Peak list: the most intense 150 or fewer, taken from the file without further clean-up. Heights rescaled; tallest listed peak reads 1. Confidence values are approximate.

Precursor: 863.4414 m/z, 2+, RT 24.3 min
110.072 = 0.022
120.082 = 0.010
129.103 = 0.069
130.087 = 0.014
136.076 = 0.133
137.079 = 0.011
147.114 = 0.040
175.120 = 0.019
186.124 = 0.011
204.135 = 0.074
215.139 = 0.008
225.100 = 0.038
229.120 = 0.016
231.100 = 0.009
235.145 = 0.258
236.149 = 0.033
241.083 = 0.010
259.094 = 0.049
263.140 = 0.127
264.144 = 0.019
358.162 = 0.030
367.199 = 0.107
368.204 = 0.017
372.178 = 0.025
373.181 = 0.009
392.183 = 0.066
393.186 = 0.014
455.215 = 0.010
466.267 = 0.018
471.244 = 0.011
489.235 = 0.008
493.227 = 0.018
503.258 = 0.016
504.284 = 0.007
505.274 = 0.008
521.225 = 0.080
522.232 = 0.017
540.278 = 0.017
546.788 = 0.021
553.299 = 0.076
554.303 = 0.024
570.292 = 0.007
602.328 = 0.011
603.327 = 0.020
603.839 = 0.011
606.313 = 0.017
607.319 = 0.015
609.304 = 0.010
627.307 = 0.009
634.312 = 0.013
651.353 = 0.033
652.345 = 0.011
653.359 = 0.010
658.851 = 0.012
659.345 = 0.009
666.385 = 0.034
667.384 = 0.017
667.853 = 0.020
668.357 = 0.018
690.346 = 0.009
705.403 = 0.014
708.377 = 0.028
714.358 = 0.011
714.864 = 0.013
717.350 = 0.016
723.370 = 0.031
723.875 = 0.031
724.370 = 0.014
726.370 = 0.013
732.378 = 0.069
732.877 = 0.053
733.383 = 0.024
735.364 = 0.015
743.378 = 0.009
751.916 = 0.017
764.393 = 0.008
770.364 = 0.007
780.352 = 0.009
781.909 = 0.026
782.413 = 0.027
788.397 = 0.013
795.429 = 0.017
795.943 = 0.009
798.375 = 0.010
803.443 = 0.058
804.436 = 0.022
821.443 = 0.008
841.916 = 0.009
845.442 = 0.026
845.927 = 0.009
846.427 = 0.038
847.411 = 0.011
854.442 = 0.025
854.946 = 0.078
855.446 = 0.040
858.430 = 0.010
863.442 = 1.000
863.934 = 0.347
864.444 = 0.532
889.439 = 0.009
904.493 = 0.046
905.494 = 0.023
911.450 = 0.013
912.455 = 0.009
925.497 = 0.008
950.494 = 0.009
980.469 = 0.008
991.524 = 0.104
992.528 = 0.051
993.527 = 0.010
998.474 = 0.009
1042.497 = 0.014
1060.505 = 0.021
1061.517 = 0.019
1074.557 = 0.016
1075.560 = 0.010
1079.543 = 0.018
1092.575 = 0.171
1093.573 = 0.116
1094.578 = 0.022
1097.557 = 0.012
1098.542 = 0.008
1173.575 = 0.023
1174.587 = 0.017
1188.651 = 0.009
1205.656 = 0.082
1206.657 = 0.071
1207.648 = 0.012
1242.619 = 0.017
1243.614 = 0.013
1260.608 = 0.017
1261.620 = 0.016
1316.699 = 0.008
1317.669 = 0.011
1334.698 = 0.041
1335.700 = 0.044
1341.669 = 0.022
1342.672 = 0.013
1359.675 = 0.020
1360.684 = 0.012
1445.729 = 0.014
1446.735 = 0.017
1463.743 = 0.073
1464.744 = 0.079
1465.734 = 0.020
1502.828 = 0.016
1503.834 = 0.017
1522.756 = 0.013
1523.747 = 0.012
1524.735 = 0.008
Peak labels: 110.072 -> immonium H, 129.103 -> y1-H2O, 130.087 -> y1-NH3, 136.076 -> immonium Y, 137.079 -> immonium Y iso1, 147.114 -> y1, 186.124 -> y2-H2O, 204.135 -> y2, 215.139 -> LT internal, 229.120 -> VE internal, 231.100 -> EE-CO internal, 235.145 -> a2, 236.149 -> a2 iso1, 241.083 -> EE-H2O internal, 259.094 -> EE internal, 263.140 -> b2, 264.144 -> b2 iso1, 358.162 -> VEE internal, 367.199 -> y3, 368.204 -> y3 iso1, 372.178 -> EEL internal, 373.181 -> EEL internal iso1, 392.183 -> b3, 393.186 -> b3 iso1, 466.267 -> y4, 471.244 -> VEEL internal, 493.227 -> a4, 521.225 -> b4, 522.232 -> b4 iso1, 546.788 -> y10++, 553.299 -> y5, 554.303 -> y5 iso1, 603.327 -> y11++, 606.313 -> a5, 634.312 -> b5, 658.851 -> y12-H2O++, 659.345 -> y12-NH3++, 666.385 -> y6, 667.384 -> y6 iso1, 667.853 -> y12++, 668.357 -> y12++ iso1, 717.350 -> b6-H2O, 723.370 -> y13-H2O++, 723.875 -> y13-H2O++ iso1, 724.370 -> y13-H2O++ iso2, 732.378 -> y13++, 732.877 -> y13++ iso1, 733.383 -> y13++ iso2, 735.364 -> b6, 781.909 -> y14++, 782.413 -> y14++ iso1, 803.443 -> y7, 854.442 -> precursor-H2O++, 863.442 -> precursor++, 904.493 -> y8, 905.494 -> y8 iso1, 991.524 -> y9, 992.528 -> y9 iso1, 993.527 -> y9 iso2, 1042.497 -> b9-H2O, 1060.505 -> b9, 1061.517 -> b9 iso1, 1074.557 -> y10-H2O, 1075.560 -> y10-H2O iso1, 1092.575 -> y10, 1093.573 -> y10 iso1, 1094.578 -> y10 iso2, 1173.575 -> b10, 1174.587 -> b10 iso1, 1205.656 -> y11, 1206.657 -> y11 iso1, 1260.608 -> b11, 1261.620 -> b11 iso1, 1316.699 -> y12-H2O, 1317.669 -> y12-NH3, 1334.698 -> y12, 1335.700 -> y12 iso1, 1341.669 -> b12-H2O, 1342.672 -> b12-H2O iso1, 1359.675 -> b12, 1360.684 -> b12 iso1, 1445.729 -> y13-H2O, 1446.735 -> y13-H2O iso1, 1463.743 -> y13, 1464.744 -> y13 iso1, 1522.756 -> b13, 1523.747 -> b13 iso1
Match: YVEELTSTHISVYGK (prob. 99%)
Formula: C78H120N18O26
Monoisotopic mass: 1724.8621 Da
Mass error: +3.6 ppm
Backbone bonds with an ion: 14 of 14
From protein: K Homology domain-containing protein (MMP0605, Q6LZL9)
Species: Methanococcus maripaludis
Stretches of unproven order: none

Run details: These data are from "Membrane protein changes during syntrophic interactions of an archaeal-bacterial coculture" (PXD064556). The study's record names Nitratidesulfovibrio vulgaris str. Hildenborough and Methanococcus maripaludis S2. Sample details: material: whole cells; medium: CCMA medium, anaerobic, 37 °C; time: stationary phase. Protease used: trypsin. Acquisition details: instrument Orbitrap Exploris 480, fragmentation HCD.